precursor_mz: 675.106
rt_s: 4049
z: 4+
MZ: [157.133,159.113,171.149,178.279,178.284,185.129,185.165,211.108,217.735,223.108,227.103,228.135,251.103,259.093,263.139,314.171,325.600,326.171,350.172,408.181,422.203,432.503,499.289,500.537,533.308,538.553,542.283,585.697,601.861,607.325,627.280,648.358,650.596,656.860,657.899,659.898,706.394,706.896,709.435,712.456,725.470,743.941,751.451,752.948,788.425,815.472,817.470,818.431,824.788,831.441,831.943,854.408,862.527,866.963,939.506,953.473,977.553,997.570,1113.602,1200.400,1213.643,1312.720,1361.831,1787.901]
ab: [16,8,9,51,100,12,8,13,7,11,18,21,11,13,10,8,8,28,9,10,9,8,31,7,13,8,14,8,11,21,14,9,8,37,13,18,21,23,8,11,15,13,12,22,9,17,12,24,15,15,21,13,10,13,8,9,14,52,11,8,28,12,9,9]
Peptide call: ALEEVIYFASYVVTDPANTPLEKK (confidence 90%)
Mods: none
Formula: C125H193N27O39
Matched intensity: 34%
Bond coverage: 10 of 23
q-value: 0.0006
Precursor neutral mass: 2696.395 Da
Labelled peaks: y9 = 997.570, y12^2+ = 656.860, y9^2+ = 499.289, y11 = 1213.643, b7 = 818.431, y13^2+ iso1 = 706.896, y13^2+ = 706.394, y11^2+ = 607.325, y15^2+ iso1 = 831.943, a2 = 157.133, y15^2+ = 831.441, b5 = 542.283, y16^2+ = 866.963, y12 = 1312.720, b2 = 185.129, int. SYV = 350.172, b3 = 314.171

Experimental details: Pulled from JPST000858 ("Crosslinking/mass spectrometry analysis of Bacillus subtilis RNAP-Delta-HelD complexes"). Crosslinking mass spectrometry was used to probe how binding of the delta subunit and HelD reshapes Bacillus subtilis RNA polymerase. RNAP purified from a helD/rpoE deletion strain was assembled alone, with delta, with HelD, or with both. Each complex was crosslinked with sulfo-SDA and analysed unfractionated and as size-exclusion fractions enriched for crosslinked peptides. Conditions of this sample: organism: Bacillus subtilis; material: purified RNA polymerase complex; genotype: RNAP from helD and rpoE (delta) deletion strain; treatment: HelD added; extract: SEC-enriched crosslinked peptides; fraction: SEC fraction 5. Protein digestion was performed with trypsin. Spectra were acquired on Orbitrap Fusion Lumos.